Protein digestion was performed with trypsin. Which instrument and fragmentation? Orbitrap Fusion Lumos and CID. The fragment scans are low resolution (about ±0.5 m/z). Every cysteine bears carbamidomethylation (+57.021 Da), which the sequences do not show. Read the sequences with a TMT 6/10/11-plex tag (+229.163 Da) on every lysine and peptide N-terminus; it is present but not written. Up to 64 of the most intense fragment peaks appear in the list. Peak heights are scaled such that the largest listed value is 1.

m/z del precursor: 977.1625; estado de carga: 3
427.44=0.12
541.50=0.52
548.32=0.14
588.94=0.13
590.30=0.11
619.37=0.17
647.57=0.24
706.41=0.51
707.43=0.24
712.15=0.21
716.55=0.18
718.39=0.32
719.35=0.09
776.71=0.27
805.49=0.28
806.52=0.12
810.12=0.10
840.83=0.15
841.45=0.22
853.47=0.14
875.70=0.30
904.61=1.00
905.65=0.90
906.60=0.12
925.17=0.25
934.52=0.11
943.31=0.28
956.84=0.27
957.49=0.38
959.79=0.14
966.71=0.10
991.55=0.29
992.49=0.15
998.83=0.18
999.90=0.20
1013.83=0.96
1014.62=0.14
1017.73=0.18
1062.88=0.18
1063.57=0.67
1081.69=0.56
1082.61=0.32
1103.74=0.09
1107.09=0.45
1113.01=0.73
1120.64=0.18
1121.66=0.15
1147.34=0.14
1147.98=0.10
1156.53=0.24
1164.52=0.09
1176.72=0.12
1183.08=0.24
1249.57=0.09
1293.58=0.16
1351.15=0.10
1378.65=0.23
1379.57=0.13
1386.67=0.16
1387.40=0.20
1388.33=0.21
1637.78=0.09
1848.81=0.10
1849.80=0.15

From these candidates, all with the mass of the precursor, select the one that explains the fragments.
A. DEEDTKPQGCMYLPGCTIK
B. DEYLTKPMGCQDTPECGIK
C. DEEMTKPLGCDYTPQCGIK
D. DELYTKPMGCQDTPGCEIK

A

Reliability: secure, 99%
Interpreted peaks:
y3+	590.30
y6+	904.61
y7+	1017.73
y15++	1107.09
y16++	1164.52
y16+++	776.71
b4+	718.39
b6+	1176.72
b6++	588.94
b10++	810.12
b11++	875.70
b12++	956.84
b13++	1013.83
y9-H2O++	647.57
b15-H2O++	1081.69
b4+ isotope	719.35